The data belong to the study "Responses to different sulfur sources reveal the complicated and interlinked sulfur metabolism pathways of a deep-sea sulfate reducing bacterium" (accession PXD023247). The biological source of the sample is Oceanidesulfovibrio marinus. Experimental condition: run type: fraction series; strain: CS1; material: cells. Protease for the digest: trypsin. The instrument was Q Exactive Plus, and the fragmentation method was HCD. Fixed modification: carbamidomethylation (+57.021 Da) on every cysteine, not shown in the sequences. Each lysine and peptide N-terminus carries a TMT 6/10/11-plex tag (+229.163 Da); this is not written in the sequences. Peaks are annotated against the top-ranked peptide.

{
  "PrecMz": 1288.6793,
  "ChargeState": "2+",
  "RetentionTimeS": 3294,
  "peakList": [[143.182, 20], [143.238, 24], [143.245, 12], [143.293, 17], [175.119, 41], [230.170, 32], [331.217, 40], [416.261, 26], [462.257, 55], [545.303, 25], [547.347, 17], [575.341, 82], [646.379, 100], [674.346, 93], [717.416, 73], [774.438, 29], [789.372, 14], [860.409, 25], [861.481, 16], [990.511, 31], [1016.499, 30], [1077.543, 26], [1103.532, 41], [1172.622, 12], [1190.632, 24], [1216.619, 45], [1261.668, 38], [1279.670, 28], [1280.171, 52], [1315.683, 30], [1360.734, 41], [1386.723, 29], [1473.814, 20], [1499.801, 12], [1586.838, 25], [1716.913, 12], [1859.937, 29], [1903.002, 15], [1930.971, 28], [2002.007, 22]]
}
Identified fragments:
175.119 → y1
230.170 → cleaved tag
331.217 → b1
416.261 → y3
462.257 → b2
545.303 → y4
547.347 → a3
575.341 → b3
646.379 → b4
674.346 → y5
717.416 → b5
774.438 → b6
789.372 → y6
860.409 → y7
990.511 → b8
1016.499 → y9
1077.543 → b9
1103.532 → y10
1172.622 → b10-H2O
1190.632 → b10
1216.619 → y11
1261.668 → b11
1279.670 → precursor-H2O++
1280.171 → precursor-NH3++
1315.683 → y12
1360.734 → b12
1386.723 → y13
1473.814 → b13
1499.801 → y14
1586.838 → y15
1859.937 → y18
1903.002 → b18
1930.971 → y19
2002.007 → y20
Assignment: TMLAAGSESLAVLSGVADEEQLR
Reliability: 99%
Not ruled out: none
Calculated monoisotopic mass: 2575.3366 Da; Precursor error: +2.9 ppm; Backbone bonds with an ion: 19 of 22; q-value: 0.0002; Organism: Oceanidesulfovibrio marinus; Order not fixed by the main ion series: S7-E8, G15-V16, Q21-L22